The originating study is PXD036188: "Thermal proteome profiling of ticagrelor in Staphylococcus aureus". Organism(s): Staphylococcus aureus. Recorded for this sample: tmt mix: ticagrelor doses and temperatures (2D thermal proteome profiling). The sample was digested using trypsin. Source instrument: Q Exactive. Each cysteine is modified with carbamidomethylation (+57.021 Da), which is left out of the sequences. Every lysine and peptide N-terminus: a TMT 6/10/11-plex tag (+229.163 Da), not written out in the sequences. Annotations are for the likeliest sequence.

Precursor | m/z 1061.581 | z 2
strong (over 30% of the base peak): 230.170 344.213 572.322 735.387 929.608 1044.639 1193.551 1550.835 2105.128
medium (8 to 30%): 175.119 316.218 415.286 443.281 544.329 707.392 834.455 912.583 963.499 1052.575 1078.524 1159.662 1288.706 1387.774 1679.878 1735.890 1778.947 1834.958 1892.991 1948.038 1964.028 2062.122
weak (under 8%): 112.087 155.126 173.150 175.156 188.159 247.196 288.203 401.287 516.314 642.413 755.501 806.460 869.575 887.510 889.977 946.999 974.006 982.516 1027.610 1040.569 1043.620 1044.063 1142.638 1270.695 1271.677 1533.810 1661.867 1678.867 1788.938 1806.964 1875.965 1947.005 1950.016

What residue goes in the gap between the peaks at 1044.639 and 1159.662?
Here the gap is 115.023, a match for aspartate (D) with its residue mass of 115.027.

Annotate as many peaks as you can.
y1 at 175.119; y2 at 288.203; y6 at 929.608; y7 at 1044.639; y8 at 1159.662; y9 at 1288.706; y10 at 1387.774; y12 at 1679.878; y13 at 1778.947; y13++ at 889.977; b1 at 344.213; b2 at 443.281; b3 at 572.322; b4 at 735.387; b5 at 834.455; b6 at 963.499; b7 at 1078.524; b8 at 1193.551; b10 at 1678.867; b11 at 1735.890; b12 at 1834.958; b13 at 1948.038; y6-NH3 at 912.583; y7-NH3 at 1027.610; y8-NH3 at 1142.638; y9-H2O at 1270.695; y9-NH3 at 1271.677; a1 at 316.218; a2 at 415.286; a3 at 544.329; a4 at 707.392; a5 at 806.460; a12 at 1806.964; p-H2O++ at 1052.575; int(KQGV) at 642.413; immonium R-NH3 at 112.087; intact tag at 230.170

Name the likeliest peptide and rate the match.
NVEYVEDDKQGVLR
Estimated confidence: confident, 99%

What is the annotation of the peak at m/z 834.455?
m/z 834.455 is due to b5, that is, the first 5 residues (NVEYV), charge 1+.